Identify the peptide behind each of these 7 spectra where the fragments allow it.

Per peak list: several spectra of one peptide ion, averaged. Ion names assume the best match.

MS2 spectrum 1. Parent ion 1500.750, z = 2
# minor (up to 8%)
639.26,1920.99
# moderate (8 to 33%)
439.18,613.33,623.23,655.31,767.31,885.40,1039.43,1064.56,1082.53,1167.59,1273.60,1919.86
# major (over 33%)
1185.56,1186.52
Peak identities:
y10	1185.56
b10	1082.53
y10-H2O	1167.59
b6-NH3	639.26
b7-H2O	767.31
b10-H2O	1064.56
y10+i	1186.52
Top candidate: IQTPTDEVVVPYDTVASPPEDLEETKK
Reliability: low, 60%
Other possibilities: nothing close

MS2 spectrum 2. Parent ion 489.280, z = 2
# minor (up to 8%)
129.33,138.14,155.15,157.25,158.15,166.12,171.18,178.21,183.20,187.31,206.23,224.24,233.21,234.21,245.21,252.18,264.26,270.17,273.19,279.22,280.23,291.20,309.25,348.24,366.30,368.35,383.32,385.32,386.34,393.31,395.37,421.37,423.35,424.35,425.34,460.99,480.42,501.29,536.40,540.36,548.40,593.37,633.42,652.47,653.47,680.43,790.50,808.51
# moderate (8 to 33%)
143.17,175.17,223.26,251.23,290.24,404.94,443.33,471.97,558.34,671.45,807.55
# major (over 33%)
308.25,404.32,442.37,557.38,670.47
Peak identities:
y1 +R	175.17
y3 +PL	385.32
y4 +G	442.37
y5 +D	557.38
y6 +L	670.47
y7 +H	807.55
y7^2	404.32
b3 +GIH	308.25
b4 +L	421.37
b5 +D	536.40
b6 +G	593.37
y1-NH3	158.15
y3-NH3	368.35
y4-NH3	425.34
y5-NH3	540.36
y6-NH3	653.47
b3-H2O	290.24
a2	143.17
a3	280.23
y4+i	443.33
y5+i	558.34
y6+i	671.45
y7+i	808.51
Top candidate: GIHLDGPLR
Reliability: very high, 99%
Other possibilities: nothing close

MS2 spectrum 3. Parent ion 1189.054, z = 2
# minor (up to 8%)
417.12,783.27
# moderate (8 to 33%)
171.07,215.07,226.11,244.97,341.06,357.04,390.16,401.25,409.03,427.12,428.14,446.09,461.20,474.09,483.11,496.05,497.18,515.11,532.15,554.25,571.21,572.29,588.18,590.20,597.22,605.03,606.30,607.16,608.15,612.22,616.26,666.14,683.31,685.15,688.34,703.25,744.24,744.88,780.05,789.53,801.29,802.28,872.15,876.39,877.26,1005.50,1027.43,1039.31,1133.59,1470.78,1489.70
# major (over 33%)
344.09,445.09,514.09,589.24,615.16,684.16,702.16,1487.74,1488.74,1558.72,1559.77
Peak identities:
y4	390.16
y5 +A	461.20
y6 +Q	589.24
y7 +V	688.34
y8 +T	789.53
y9 +S	876.39
y10 +E	1005.50
y11 +Q	1133.59
y14 +PQE	1487.74
y14^2	744.24
y15 +A	1558.72
y15^2	780.05
b2 +[+42.0106]-GD	215.07
b3 +E	344.09
b4 +T	445.09
b5 +S	532.15
y6-H2O	571.21
y6-NH3	572.29
b4-H2O	427.12
b5-H2O	514.09
b6-H2O	615.16
b7-H2O	702.16
b8-H2O	801.29
a4	417.12
b4-H2O+i	428.14
b4+i	446.09
b5-H2O+i	515.11
b6-H2O+i	616.26
b7-H2O+i	703.25
b8-H2O+i	802.28
y9+i	877.26
y14+i	1488.74
y15+i	1559.77
Top candidate: [+42.0106]-GDETSTSVAPQEQESTVQAGSVK
Reliability: very high, 99%
Other possibilities: nothing close

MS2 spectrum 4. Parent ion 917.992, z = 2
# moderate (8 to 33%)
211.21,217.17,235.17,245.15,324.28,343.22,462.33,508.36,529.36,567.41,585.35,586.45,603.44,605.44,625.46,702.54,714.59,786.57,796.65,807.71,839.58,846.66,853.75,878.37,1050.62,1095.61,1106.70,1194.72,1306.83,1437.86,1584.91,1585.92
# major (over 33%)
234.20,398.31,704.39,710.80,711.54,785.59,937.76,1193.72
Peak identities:
y4	462.33
y7 +PII	785.59
y10 +SYA	1106.70
y11 +S	1193.72
y12 +L	1306.83
y13 +M	1437.86
y14 +F	1584.91
b3 +IHF	398.31
b4 +M	529.36
b9	1050.62
y8-NH3	839.58
b6-H2O	711.54
y7+i	786.57
y11+i	1194.72
y14+i	1585.92
Top candidate: IHFMLSSYAPIISVEK
Reliability: high, 90%
Other possibilities: nothing close

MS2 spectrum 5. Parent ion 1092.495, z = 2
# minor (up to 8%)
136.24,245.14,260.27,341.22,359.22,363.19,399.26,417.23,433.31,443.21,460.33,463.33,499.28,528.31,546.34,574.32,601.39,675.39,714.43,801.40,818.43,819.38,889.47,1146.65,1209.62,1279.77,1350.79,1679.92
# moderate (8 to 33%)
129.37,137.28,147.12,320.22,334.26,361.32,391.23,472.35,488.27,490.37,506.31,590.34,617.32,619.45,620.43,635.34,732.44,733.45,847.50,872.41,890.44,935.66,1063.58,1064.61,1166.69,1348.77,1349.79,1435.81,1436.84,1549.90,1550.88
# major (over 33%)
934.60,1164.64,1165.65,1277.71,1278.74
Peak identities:
y1 +K	147.12
y2 +L	260.27
y3 +T	361.32
y4 +E	490.37
y5 +E	619.45
y6 +I	732.44
y7 +D	847.50
y8 +S	934.60
y9 +E	1063.58
y10 +T	1164.64
y11 +I	1277.71
y12 +A	1348.77
y13 +S	1435.81
y14 +N	1549.90
b3 +GDF	320.22
b4 +A	391.23
b5 +D	506.31
b6 +E	635.34
y4-H2O	472.35
y5-H2O	601.39
y6-H2O	714.43
y10-H2O	1146.65
b5-H2O	488.27
b6-H2O	617.32
b8-H2O	818.43
b9-H2O	889.47
b9-NH3	890.44
a4	363.19
y5+i	620.43
y6+i	733.45
y8+i	935.66
y9+i	1064.61
y10+i	1165.65
y11+i	1278.74
y12+i	1349.79
y13+i	1436.84
y14+i	1550.88
Top candidate: GDFADENSAITESDIEETLK
Reliability: very high, 99%
Other possibilities: nothing close
Protein match: Phosphoenolpyruvate carboxylase 2 (PEP4, P51059) | Position in protein: 126-145 | Taxon: Zea mays

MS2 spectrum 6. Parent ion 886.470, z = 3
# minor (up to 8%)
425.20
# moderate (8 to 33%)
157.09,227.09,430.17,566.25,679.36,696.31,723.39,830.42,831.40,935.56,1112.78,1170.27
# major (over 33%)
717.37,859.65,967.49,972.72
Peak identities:
y6	717.37
y7 +I	830.42
y8 +H	967.49
y14^2	859.65
y16^2 +LI	972.72
y20^2	1170.27
y1-H2O	157.09
b8-H2O	696.31
b21-H2O^2 or y19-H2O^2	1112.78
y7+i	831.40
Top candidate: GFGGPQGLLIAENWIHHIATELQR
Reliability: high, 90%
Other possibilities: nothing close

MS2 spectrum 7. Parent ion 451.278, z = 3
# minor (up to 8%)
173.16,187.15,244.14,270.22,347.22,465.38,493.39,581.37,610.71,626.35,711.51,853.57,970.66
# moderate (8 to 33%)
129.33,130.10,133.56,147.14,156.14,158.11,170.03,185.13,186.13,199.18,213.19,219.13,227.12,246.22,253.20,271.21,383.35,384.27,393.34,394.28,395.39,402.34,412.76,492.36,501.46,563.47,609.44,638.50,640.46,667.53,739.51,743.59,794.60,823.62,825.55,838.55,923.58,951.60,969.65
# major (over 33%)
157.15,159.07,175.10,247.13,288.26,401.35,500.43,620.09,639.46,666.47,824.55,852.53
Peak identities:
y1 +R	175.10
y2 +I	288.26
y3 +I	401.35
y4 +V	500.43
y6 +GW	743.59
y8 +PE	969.65
y9^2 +R	563.47
y10^2 +L	620.09
b2 +IL	227.12
b3 +R	383.35
b5 +PE	609.44
b6 +G	666.47
b7 +W	852.53
b8 +V	951.60
y1-H2O	157.15
y2-H2O	270.22
y2-NH3	271.21
a2	199.18
imm(W)	159.07
y3+i	402.34
y4+i	501.46
b6+i	667.53
b7+i	853.57
y8+i	970.66
Top candidate: ILRPEGWVIIR
Reliability: very high, 99%
Other possibilities: nothing close

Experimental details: Source species: Zea mays. The method of fragmentation was HCD. MS2 resolution: low (0.5 m/z tolerance).